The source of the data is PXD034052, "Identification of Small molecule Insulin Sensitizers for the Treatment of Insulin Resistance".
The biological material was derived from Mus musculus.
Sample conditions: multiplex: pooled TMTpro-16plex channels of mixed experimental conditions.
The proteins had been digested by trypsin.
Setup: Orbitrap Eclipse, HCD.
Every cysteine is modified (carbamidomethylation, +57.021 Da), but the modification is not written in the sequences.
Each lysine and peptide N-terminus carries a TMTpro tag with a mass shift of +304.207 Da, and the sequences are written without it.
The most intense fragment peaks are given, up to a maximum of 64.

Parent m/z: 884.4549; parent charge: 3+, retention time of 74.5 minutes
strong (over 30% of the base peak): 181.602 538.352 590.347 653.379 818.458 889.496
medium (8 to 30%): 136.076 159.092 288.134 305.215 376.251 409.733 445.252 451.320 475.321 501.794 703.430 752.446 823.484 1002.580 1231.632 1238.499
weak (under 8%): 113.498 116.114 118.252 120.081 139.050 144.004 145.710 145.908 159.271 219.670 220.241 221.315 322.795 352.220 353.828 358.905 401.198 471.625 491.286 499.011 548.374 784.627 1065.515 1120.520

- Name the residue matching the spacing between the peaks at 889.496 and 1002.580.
  The difference is 113.084, which corresponds to leucine or isoleucine (L/I), residue mass 113.084.

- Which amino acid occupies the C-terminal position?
  K, lysine.

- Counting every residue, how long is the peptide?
  18 residues in total.

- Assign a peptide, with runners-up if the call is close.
  AVDLDALCSYTWEAVDSK (high, 99%)

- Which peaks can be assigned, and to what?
  y1 451.320
y2 538.352
y3 653.379
y4 752.446
y5 823.484
b1 376.251
b2 475.321
b3 590.347
b4 703.430
b5 818.458
b6 889.496
b7 1002.580
b9-H2O 1231.632
internal-TW 288.134
imm(Y) 136.076
imm(W) 159.092
intact tag 305.215